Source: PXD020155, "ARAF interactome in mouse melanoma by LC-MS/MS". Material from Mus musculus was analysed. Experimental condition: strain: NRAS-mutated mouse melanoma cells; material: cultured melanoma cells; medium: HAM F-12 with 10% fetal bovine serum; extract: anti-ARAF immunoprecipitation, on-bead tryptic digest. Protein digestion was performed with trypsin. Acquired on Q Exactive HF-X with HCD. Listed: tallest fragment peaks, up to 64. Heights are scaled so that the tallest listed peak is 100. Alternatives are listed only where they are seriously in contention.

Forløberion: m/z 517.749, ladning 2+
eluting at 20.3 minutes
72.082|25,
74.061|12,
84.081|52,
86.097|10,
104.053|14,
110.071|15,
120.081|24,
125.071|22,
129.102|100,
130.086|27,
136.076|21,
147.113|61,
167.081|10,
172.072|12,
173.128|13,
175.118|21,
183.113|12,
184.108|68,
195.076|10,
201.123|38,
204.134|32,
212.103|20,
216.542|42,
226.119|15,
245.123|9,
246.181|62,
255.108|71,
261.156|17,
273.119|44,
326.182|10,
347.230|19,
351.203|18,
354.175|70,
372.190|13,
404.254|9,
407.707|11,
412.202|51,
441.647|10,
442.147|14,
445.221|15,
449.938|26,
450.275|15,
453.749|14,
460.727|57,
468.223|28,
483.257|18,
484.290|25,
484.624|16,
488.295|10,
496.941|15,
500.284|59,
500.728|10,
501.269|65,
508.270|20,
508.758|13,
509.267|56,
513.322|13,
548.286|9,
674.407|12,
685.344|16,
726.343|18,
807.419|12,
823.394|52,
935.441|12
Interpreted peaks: 84.081 = immonium K-NH3; 129.102 = y1-H2O; 130.086 = y1-NH3; 136.076 = immonium Y; 147.113 = y1; 184.108 = a2; 195.076 = b2-NH3; 212.103 = b2; 226.119 = int. PGA; 261.156 = y2; 412.202 = y8 2+; 460.727 = y9 2+; 726.343 = y7; 823.394 = y8
Ranked matches:
1. NPPGASSYNK | 99%
Molecular formula: C44H67N13O16 | Theoretical neutral mass: 1033.4829 Da | Explained intensity: 33% | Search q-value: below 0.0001 | Taxon: Mus musculus